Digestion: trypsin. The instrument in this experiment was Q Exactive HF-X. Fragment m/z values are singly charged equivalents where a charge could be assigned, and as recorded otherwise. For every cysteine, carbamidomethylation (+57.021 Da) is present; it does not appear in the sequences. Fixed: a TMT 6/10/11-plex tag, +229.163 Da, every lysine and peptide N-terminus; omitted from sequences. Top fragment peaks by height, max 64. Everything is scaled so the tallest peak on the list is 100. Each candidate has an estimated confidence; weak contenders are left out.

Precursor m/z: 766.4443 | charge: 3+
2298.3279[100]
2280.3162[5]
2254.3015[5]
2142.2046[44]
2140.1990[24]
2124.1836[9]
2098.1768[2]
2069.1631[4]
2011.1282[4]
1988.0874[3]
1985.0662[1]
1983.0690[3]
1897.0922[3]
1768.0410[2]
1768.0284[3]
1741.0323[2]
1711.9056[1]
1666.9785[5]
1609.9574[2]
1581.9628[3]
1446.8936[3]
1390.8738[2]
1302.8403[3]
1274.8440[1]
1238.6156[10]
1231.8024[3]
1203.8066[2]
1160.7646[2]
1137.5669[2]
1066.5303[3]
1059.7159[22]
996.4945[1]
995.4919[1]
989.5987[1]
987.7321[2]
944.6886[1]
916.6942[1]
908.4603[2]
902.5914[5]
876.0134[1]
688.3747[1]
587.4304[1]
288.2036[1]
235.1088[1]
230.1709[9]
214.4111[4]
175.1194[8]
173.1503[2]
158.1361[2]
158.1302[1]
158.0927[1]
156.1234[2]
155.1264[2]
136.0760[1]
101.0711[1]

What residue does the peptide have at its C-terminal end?
Arginine, written R.

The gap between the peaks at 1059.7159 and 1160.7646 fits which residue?
A residue mass of 101.0477, that of threonine (T), matches the observed gap of 101.0487.

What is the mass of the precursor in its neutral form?
Neutral mass = 3 × (m/z − 1.00728) = 2296.311 Da.

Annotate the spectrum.
101.0711 imm. Q, 136.0760 imm. Y, 158.0927 y1-17, 175.1194 y1, 230.1709 whole tag, 288.2036 y2, 587.4304 b1, 688.3747 y6, 908.4603 y8, 916.6942 a2, 944.6886 b2, 995.4919 y9, 1059.7159 b3, 1066.5303 y10, 1137.5669 y11, 1160.7646 b4, 1203.8066 a5, 1231.8024 b5, 1238.6156 y12, 1274.8440 a6, 1302.8403 b6, 1446.8936 b8, 1581.9628 a9, 1609.9574 b9, 1666.9785 b10, 1768.0284 b11

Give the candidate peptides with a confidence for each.
KKDTAASGYGTQNIR
Match probability: 99%